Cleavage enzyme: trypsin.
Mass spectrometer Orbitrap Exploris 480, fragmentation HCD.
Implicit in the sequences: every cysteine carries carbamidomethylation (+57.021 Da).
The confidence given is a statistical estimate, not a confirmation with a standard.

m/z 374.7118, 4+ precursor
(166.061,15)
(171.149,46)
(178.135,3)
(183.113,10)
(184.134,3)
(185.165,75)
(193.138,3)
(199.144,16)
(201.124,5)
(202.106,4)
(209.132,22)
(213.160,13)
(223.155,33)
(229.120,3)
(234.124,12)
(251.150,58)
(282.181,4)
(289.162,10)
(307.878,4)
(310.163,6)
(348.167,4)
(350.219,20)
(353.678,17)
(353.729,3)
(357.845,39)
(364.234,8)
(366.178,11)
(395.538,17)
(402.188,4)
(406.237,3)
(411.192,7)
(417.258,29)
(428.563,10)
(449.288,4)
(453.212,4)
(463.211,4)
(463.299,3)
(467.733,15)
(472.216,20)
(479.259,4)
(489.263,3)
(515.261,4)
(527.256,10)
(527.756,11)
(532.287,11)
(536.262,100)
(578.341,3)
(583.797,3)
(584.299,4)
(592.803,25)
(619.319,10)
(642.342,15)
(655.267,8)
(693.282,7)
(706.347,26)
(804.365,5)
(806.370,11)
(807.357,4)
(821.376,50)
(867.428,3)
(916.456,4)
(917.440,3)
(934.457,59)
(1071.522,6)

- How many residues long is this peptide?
  It has 13 residues.

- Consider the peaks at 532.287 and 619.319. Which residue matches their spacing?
  The match is serine (S): gap 87.032, residue mass 87.032.

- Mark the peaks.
  y3 +NRK = 417.258, y3^2+ = 209.132, y4 +D = 532.287, y5 +S = 619.319, y5^2+ = 310.163, y6 +S = 706.347, y6^2+ = 353.678, y7 +D = 821.376, y7^2+ = 411.192, y8 +L = 934.457, y8^2+ = 467.733, y9 +H = 1071.522, y9^2+ = 536.262, y9^3+ = 357.845, y10^2+ +I = 592.803, y10^3+ = 395.538, y11^2+ +V = 642.342, y11^3+ = 428.563, b2 +IV = 213.160, y4-NH3 = 515.261, y7-H2O^2+ = 402.188, y8-H2O = 916.456, y8-NH3 = 917.440, y9-H2O^2+ = 527.256, y9-NH3^2+ = 527.756, y10-H2O^2+ = 583.797, y10-NH3^2+ = 584.299, a2 = 185.165, internal VV-CO = 171.149, internal VV = 199.144, internal LD-CO = 201.124, internal IH-CO = 223.155, internal LD = 229.120, internal IH = 251.150, internal VIH = 350.219, internal IHL = 364.234, internal HLD = 366.178, internal VVIH = 449.288, internal HLDS = 453.212, internal IHLD = 479.259

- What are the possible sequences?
  IVVIHLDSSDNRK, confident, 99%

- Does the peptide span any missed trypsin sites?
  1, after R12.

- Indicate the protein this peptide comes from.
  Uncharacterized protein (RvY_05556-1, A0A1D1UW02, Ramazzottius varieornatus), residues 285 to 297.